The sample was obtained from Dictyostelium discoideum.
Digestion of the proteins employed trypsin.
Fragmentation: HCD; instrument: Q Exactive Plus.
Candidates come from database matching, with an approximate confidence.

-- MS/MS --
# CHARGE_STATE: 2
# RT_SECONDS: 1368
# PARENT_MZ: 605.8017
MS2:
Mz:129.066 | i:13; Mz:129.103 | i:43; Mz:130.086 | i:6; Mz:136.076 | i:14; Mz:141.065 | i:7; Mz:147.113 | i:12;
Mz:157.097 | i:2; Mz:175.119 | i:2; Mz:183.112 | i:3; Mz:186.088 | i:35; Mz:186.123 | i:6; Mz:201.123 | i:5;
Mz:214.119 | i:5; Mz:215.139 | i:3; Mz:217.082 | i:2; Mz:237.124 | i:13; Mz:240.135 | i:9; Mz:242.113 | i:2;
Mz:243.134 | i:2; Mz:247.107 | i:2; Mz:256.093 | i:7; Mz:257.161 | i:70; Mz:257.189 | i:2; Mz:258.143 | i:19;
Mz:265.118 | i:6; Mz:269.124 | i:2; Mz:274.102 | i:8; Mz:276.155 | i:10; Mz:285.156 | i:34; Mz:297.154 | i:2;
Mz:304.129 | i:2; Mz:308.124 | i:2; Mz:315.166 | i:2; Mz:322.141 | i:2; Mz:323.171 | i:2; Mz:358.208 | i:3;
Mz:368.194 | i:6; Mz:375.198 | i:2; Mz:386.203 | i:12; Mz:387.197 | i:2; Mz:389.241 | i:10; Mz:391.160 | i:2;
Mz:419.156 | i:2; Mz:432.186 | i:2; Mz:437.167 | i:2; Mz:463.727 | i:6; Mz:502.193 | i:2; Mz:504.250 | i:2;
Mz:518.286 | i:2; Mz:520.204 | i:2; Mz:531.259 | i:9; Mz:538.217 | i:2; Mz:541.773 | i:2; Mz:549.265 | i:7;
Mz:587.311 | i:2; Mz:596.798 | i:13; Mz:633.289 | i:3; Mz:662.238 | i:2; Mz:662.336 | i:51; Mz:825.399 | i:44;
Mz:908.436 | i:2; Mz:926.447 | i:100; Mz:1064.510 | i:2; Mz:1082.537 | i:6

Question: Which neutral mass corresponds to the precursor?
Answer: From (m/z − 1.00728) × 2 we get 1209.589 Da.

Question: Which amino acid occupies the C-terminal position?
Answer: K, lysine.

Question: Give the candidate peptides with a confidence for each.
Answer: AGGVTYGSEIEK (99%)

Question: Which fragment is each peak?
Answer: 129.066 = b(2); 129.103 = y(1)-H2O; 130.086 = y(1)-NH3; 136.076 = imm(Y); 147.113 = y(1); 157.097 = int GV; 183.112 = int VT-H2O; 186.088 = b(3); 201.123 = int VT; 214.119 = int GGV; 215.139 = int EI-CO; 217.082 = int SE; 237.124 = int TY-CO; 243.134 = int EI; 247.107 = int TY-H2O; 256.093 = int GSE-H2O; 257.161 = a(4); 258.143 = y(2)-H2O; 265.118 = int TY; 274.102 = int GSE; 276.155 = y(2); 285.156 = b(4); 304.129 = int TYG-H2O; 308.124 = int YGS; 315.166 = int GGVT; 322.141 = int TYG; 358.208 = a(5); 368.194 = b(5)-H2O; 386.203 = b(5); 389.241 = y(3); 437.167 = int YGSE; 463.727 = y(8)²⁺; 518.286 = y(4); 531.259 = b(6)-H2O; 541.773 = y(10)²⁺; 549.265 = b(6); 596.798 = precursor-H2O²⁺; 662.336 = y(6); 825.399 = y(7); 908.436 = y(8)-H2O; 926.447 = y(8); 1082.537 = y(10)

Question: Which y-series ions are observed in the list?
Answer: y1, y2, y3, y4, y6, y7, y8 and y10.

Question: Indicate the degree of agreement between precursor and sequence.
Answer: The mass error is +0.9 ppm, as the calculated m/z is 605.8011.

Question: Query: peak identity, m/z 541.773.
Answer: Ion y(10)²⁺ is the peak at m/z 541.773: the last 10 residues (GVTYGSEIEK), charge 2+.